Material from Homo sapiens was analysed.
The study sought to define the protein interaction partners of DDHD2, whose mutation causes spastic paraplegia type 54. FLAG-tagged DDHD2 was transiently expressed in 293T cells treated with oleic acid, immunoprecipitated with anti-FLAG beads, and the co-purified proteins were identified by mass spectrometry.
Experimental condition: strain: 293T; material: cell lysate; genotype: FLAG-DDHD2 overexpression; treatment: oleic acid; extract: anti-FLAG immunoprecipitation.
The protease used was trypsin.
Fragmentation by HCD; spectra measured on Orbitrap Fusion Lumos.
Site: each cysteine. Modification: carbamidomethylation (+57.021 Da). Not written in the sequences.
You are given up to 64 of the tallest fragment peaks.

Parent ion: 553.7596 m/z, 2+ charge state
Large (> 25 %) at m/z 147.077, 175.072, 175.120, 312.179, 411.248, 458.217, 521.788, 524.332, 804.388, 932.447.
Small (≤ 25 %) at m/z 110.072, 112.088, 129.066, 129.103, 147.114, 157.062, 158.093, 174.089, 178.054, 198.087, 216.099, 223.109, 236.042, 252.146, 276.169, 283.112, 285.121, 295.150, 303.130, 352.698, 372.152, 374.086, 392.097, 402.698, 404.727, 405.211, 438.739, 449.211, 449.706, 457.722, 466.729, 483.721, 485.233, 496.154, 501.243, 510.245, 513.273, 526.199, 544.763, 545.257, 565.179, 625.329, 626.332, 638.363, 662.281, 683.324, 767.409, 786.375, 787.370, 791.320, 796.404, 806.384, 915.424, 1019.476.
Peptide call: M[Oxidation]YIEAGNHR [likely, 65%]
Measured neutral mass: 1105.505 Da
Marked peaks:
110.072	imm. H
112.088	imm. R-17
158.093	y1-17
175.120	y1
283.112	a2
295.150	y2-17
312.179	y2
683.324	y6
796.404	y7